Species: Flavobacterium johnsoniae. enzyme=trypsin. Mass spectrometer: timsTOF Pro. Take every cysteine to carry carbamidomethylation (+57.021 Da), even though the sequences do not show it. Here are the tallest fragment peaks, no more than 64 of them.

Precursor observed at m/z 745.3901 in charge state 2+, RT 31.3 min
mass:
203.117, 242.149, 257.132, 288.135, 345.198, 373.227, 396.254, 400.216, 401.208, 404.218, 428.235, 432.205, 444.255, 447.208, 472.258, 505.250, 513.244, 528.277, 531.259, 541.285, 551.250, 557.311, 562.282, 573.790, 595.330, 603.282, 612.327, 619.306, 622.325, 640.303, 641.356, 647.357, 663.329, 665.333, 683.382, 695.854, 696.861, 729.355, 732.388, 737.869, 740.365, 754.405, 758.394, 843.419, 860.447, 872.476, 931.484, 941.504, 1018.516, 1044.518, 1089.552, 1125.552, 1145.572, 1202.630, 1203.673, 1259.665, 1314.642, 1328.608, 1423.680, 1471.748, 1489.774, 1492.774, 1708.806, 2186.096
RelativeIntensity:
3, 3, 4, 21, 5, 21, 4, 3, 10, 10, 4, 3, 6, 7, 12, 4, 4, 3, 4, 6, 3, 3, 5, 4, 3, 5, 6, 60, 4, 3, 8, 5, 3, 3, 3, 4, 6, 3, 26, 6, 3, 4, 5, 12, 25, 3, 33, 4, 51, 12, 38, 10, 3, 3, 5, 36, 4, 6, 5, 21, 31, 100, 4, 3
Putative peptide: VMGLASAQLGGTAEGK
Confidence: firm, 99%
Modified residues: none
Molecular formula: C62H108N18O22S
Monoisotopic mass: 1488.7606 Da
Error: +3.4 ppm
Share of listed intensity explained: 54%
Backbone bonds with an ion: 11 of 15
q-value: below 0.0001
Residues the ladder does not order: G11-T12, A13-K16
Peak identities: QL internal (242.149); b3 (288.135); SAQL internal (400.216); y4 (404.218); b5 (472.258); b6-H2O (541.285); y6 (562.282); y7 (619.306); y15 2+ (695.854); y8 (732.388); b8 (758.394); y9-NH3 (843.419); y9 (860.447); y10 (931.484); y11 (1018.516); y12 (1089.552); y13 (1202.630); y14 (1259.665); prec (1489.774)